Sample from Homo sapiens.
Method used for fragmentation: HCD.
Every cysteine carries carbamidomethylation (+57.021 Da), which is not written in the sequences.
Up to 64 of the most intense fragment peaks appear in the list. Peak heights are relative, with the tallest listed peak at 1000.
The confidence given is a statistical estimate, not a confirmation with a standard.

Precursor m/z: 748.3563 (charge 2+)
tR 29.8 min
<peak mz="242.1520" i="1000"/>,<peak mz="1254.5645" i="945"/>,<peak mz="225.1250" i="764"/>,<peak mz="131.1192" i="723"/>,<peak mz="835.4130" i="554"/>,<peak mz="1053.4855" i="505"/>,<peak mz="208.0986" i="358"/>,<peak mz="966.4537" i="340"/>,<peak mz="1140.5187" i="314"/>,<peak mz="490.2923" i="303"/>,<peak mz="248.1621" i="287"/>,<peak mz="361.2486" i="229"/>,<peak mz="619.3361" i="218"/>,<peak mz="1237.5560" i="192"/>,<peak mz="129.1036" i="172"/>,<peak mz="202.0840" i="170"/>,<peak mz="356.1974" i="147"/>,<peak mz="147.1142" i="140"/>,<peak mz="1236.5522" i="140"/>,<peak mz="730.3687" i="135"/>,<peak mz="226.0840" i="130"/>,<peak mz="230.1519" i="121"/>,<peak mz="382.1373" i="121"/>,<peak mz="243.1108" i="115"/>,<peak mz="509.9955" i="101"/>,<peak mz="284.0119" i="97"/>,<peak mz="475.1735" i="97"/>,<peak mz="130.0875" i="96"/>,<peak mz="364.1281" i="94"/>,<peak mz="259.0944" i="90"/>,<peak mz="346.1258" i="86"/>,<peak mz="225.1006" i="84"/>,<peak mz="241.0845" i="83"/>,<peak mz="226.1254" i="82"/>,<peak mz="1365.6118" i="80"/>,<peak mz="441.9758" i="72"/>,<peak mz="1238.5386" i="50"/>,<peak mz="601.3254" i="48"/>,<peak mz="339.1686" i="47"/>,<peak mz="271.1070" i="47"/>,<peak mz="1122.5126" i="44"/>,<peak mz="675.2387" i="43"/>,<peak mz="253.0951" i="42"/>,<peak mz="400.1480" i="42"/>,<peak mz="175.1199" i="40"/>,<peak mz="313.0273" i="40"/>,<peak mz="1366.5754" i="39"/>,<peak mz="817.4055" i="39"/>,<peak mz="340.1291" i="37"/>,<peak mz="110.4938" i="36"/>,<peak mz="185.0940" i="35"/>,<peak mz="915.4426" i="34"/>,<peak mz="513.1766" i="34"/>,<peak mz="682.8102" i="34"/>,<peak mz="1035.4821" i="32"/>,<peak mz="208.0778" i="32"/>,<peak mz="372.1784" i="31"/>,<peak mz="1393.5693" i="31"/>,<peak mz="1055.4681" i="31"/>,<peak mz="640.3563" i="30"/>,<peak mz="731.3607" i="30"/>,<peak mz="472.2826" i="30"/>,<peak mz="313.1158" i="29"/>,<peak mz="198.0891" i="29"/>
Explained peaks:
147.11 → y1 +K
248.16 → y2 +T
361.25 → y3 +L
490.29 → y4 +E
619.34 → y5 +E
835.41 → y7 +SE
966.45 → y8 +M
1053.49 → y9 +S
1140.52 → y10 +S
1254.56 → y11 +N
242.15 → b2 +LQ
356.20 → b3 +N
129.10 → y1-H2O
130.09 → y1-NH3
230.15 → y2-H2O
472.28 → y4-H2O
601.33 → y5-H2O
730.37 → y6-H2O
817.41 → y7-H2O
1035.48 → y9-H2O
1122.51 → y10-H2O
1236.55 → y11-H2O
682.81 → y12-H2O++
225.13 → b2-NH3
339.17 → b3-NH3
202.08 → internal NS
241.08 → internal EE-H2O
243.11 → internal QN
259.09 → internal EE
346.13 → internal SEE
372.18 → internal EEL
475.17 → internal SEEE
1237.56 → y11-H2O isotope
Shortlist:
#1 LQNSSMSEEELTK	0.99
Molecular formula: C60H102N16O26S | Calculated mass: 1494.6872 Da | Matched intensity: 74% | Bond coverage: 10 of 12 | Organism: Homo sapiens | Precursor neutral mass: 1494.698 Da